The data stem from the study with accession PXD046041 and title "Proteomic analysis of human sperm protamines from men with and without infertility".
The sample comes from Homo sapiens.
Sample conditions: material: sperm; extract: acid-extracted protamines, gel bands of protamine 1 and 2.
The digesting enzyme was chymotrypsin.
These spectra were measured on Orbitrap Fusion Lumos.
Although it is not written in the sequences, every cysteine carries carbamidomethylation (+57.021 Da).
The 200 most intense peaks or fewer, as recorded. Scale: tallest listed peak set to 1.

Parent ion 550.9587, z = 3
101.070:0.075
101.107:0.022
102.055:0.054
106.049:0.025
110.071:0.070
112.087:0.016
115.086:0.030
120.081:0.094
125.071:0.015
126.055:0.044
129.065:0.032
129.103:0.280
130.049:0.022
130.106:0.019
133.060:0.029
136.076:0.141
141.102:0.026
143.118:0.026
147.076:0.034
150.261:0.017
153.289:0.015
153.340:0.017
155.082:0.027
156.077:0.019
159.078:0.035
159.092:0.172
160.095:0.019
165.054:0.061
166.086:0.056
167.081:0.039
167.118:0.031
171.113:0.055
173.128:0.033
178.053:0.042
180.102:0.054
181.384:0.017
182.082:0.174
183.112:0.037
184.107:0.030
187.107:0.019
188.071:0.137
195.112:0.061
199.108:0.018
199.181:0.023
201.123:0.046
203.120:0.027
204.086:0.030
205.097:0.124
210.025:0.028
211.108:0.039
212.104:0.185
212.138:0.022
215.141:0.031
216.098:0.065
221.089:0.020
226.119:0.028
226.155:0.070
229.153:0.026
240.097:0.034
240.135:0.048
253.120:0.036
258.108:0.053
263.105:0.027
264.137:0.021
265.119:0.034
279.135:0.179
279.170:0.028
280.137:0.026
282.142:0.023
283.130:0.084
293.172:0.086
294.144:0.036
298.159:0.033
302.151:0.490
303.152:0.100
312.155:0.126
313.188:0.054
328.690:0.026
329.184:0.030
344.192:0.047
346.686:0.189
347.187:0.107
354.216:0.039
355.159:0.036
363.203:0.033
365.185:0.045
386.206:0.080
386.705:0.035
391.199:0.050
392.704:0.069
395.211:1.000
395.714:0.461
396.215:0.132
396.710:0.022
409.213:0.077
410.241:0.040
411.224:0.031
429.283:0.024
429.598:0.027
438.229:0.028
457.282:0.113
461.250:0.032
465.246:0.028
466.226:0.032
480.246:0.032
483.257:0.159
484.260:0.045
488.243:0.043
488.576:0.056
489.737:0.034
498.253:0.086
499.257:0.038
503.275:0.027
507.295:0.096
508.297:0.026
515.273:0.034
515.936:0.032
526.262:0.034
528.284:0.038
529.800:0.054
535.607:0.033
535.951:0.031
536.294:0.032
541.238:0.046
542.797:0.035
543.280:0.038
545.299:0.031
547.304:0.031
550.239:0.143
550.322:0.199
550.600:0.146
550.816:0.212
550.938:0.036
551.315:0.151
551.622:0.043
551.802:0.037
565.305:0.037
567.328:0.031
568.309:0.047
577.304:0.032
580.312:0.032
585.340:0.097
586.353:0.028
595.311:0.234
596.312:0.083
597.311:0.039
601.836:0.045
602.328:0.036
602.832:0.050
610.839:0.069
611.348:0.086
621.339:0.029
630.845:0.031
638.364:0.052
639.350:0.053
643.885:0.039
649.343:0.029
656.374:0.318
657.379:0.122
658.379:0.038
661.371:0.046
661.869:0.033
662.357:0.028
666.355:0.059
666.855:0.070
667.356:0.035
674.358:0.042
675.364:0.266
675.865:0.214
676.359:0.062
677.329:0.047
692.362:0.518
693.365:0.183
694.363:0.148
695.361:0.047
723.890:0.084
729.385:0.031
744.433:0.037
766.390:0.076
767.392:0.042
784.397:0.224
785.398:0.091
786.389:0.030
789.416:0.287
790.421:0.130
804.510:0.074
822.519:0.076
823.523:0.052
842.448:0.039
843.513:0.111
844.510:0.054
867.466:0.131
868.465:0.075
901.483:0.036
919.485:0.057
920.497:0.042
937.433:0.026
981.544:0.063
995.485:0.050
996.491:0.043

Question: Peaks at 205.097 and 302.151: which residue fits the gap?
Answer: The gap comes to 97.054. The residue that fits is proline (P), residue mass 97.053.

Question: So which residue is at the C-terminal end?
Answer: The residue is tryptophan (W).

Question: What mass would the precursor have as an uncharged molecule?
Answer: Computed: 1649.854 Da. Method: (m/z − 1.00728) × 3.

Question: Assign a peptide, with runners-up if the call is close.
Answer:
1. KSQIQAPNPKQEPW	0.99

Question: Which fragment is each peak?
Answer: y1 205.097, y2 302.151, y6 784.397, y6^2+ 392.704, y8 995.485, y8^2+ 498.253, b3 344.192, b4 457.282, b5 585.340, b5^2+ 293.172, b6 656.374, b6^2+ 328.690, b8 867.466, b11^2+ 610.839, b12^2+ 675.364, b13^2+ 723.890, y4-H2O 541.238, y6-H2O 766.390, y8-NH3^2+ 489.737, b2-NH3 199.108, b5-H2O 567.328, b5-NH3 568.309, b6-H2O 638.364, b6-NH3 639.350, b11-H2O^2+ 601.836, b11-NH3^2+ 602.328, b12-H2O^2+ 666.355, b12-NH3^2+ 666.855, a1 101.107, a4 429.283, internal-IQA 313.188, internal-SQI 329.184, internal-PKQ 354.216, internal-QEP 355.159, internal-KQE 386.206, internal-IQAP 410.241, internal-PKQE 483.257, internal-PKQEP 580.312, imm(Q) 101.070, imm(E) 102.055, imm(W) 159.092, imm(W) 13C 160.095, y2 13C 303.152, internal-PKQE 13C 484.260, b11-NH3^2+ 13C 602.832, b6 13C 657.379, b6 13C2 658.379, b12-NH3^2+ 13C 667.356, b12^2+ 13C 675.865, y6-H2O 13C 767.392, y6 13C 785.398, b8 13C 868.465, y8 13C 996.491

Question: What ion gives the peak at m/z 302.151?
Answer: The ion y2 accounts for m/z 302.151: the last 2 residues (PW), charge 1+.

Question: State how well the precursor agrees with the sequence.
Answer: Theoretical m/z = 550.9581, thus error = +1.0 ppm.

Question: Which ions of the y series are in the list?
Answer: y1, y2, y6 and y8.

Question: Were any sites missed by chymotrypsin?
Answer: No missed cleavages.